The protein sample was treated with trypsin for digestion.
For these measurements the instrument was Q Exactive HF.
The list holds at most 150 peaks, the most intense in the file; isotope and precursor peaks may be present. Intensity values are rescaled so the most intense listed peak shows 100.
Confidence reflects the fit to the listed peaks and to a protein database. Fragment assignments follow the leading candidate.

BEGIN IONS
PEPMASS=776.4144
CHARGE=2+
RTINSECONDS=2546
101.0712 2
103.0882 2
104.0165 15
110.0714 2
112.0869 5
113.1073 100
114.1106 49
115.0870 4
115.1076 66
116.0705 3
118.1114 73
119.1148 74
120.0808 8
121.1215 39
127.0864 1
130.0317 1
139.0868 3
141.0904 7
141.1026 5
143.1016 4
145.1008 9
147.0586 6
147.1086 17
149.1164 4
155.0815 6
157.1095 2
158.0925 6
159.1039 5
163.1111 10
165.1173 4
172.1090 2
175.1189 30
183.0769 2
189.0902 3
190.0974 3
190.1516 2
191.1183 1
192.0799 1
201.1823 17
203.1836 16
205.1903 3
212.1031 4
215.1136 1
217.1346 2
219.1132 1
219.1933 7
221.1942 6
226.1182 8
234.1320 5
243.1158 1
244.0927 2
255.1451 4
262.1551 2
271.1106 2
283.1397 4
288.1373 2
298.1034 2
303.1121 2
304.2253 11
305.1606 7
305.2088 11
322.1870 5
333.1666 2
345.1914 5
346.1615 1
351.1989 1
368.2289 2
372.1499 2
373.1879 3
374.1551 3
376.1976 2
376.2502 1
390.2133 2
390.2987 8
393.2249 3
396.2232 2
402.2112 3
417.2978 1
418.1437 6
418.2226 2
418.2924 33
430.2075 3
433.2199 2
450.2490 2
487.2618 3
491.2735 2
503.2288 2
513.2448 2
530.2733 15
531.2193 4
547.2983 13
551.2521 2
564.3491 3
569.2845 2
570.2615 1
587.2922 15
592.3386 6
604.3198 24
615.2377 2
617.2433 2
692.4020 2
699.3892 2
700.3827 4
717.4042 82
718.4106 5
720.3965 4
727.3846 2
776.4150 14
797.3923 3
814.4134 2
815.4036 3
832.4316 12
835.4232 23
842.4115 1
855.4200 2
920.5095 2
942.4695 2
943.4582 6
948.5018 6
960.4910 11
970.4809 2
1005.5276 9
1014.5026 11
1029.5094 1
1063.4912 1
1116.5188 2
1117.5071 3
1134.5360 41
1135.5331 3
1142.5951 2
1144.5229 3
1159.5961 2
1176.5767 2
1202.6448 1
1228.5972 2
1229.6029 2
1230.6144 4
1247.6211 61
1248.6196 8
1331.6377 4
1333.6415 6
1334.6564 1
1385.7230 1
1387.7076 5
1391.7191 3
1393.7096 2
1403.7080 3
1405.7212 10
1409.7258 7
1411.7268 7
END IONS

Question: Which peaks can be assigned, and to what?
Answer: y1 at 175.1189, y2 at 322.1870, y3 at 393.2249, y4 at 450.2490, y5 at 547.2983, y6 at 604.3198, y7 at 717.4042, y8 at 832.4316, y9 at 960.4910, y10 at 1134.5360, b1 at 418.2924, b2 at 592.3386, b3 at 720.3965, b4 at 835.4232, b5 at 948.5018, b6 at 1005.5276, b8 at 1159.5961, y1-H2O at 157.1095, y1-NH3 at 158.0925, y2-NH3 at 305.1606, y3-NH3 at 376.1976, y4-NH3 at 433.2199, y5-NH3 at 530.2733, y6-NH3 at 587.2922, y7-NH3 at 700.3827, y8-H2O at 814.4134, y8-NH3 at 815.4036, y9-H2O at 942.4695, y9-NH3 at 943.4582, y10-H2O at 1116.5188, y10-NH3 at 1117.5071, a1 at 390.2987, a2 at 564.3491, a3 at 692.4020, parent++ at 776.4150, internal GP-CO at 127.0864, internal GP at 155.0815, internal AF-CO at 191.1183, internal GPG at 212.1031, internal AF at 219.1132, internal PGA at 226.1182, internal QD at 244.0927, internal GPGA at 283.1397, internal C[Propionamide]Q at 303.1121, internal PGAF at 373.1879, internal C[Propionamide]QDL at 531.2193, imm Q at 101.0712, imm R-NH3 at 112.0869, reporter ion at 113.1073, reporter ion at 114.1106, reporter ion at 115.1076, reporter ion at 118.1114, reporter ion at 119.1148, reporter ion at 121.1215, y7 M+1 at 718.4106, y10 M+1 at 1135.5331

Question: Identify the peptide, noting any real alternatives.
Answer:
#1 [iTRAQ8plex]-LC[Propionamide]QDLGPGAFR (prob. 90%)

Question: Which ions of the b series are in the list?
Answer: b1, b2, b3, b4, b5, b6 and b8.

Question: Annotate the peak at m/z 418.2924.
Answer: The peak at m/z 418.2924 is the ion b1, which here means the first residue (L), charge 1+.